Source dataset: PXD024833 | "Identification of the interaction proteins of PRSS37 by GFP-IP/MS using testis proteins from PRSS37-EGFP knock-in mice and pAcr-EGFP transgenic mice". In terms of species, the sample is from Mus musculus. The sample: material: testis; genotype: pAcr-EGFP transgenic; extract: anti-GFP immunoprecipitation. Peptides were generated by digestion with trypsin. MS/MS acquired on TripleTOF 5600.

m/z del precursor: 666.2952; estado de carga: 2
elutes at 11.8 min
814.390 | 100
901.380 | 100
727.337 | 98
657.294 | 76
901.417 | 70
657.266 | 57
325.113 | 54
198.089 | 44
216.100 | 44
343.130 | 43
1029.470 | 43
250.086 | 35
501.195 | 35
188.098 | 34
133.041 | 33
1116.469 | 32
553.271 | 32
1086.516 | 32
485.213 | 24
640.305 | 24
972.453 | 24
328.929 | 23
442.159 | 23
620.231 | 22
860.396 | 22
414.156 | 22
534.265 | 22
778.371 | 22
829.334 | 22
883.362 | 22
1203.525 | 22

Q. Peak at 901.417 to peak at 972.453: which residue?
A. Subtraction gives 71.036, which matches the residue mass of alanine (A) (71.037).

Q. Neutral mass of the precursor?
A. The value is 1330.576 Da, the product of (m/z − 1.00728) and 2.

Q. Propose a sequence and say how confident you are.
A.
- QSSGASSSSFSSGR - firm

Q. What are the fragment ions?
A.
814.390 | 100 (?)
901.380 | 100 (?)
727.337 | 98 (y7)
657.294 | 76 (precursor-18^2)
901.417 | 70 (y9)
657.266 | 57 (?)
325.113 | 54 (?)
198.089 | 44 (b2-18)
216.100 | 44 (b2)
343.130 | 43 (b4-17)
1029.470 | 43 (y11)
250.086 | 35 (?)
501.195 | 35 (b6-17)
188.098 | 34 (?)
133.041 | 33 (?)
1116.469 | 32 (?)
553.271 | 32 (y5)
1086.516 | 32 (?)
485.213 | 24 (?)
640.305 | 24 (y6)
972.453 | 24 (y10)
328.929 | 23 (?)
442.159 | 23 (?)
620.231 | 22 (?)
860.396 | 22 (?)
414.156 | 22 (b5-17)
534.265 | 22 (?)
778.371 | 22 (?)
829.334 | 22 (?)
883.362 | 22 (?)
1203.525 | 22 (y13)

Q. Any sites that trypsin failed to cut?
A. No missed sites.

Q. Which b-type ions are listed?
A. b2.

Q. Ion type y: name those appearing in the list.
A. y5, y6, y7, y9, y10, y11 and y13.

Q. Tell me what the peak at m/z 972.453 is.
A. The m/z 972.453 peak is y10, meaning the last 10 residues (ASSSSFSSGR), charge 1+.